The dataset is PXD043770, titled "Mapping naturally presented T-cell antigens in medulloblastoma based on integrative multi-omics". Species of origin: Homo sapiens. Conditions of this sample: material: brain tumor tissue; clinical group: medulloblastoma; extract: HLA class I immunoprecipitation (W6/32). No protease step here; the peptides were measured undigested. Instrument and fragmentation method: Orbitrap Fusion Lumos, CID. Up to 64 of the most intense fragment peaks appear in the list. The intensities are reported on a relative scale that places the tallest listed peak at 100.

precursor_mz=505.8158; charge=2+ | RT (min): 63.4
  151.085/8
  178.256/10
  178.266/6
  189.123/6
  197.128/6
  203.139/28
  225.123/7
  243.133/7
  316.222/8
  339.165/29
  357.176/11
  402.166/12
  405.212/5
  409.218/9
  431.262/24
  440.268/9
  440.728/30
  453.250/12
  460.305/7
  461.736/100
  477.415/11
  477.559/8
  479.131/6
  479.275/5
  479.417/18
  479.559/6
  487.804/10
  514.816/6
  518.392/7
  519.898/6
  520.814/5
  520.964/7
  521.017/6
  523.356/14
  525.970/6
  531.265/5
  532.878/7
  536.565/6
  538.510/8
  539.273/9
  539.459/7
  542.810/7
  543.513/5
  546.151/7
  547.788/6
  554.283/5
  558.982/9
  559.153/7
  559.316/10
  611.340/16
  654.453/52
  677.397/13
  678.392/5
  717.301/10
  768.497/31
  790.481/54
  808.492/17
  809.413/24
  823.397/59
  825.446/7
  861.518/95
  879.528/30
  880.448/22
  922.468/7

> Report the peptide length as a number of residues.
Residue count: 9.

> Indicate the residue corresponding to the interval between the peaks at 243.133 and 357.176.
The gap amounts to 114.043; the matching residue is asparagine (N) at residue mass 114.043.

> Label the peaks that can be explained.
mz,ion
203.139,y2 +AL
316.222,y3 +L
654.453,y6 +PKI
768.497,y7 +N
243.133,b2 +EL
357.176,b3 +N
808.492,b7
879.528,b8 +A
440.268,b8 2+
225.123,b2-H2O
339.165,b3-H2O
677.397,b6-H2O
790.481,b7-H2O
861.518,b8-H2O
431.262,b8-H2O 2+
523.356,int PKILA

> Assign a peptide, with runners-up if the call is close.
ELNPKILAL
How sure: almost certain

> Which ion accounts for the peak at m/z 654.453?
The m/z 654.453 peak is y6, meaning the last 6 residues (PKILAL), charge 1+.

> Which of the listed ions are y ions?
y2, y3, y6 and y7.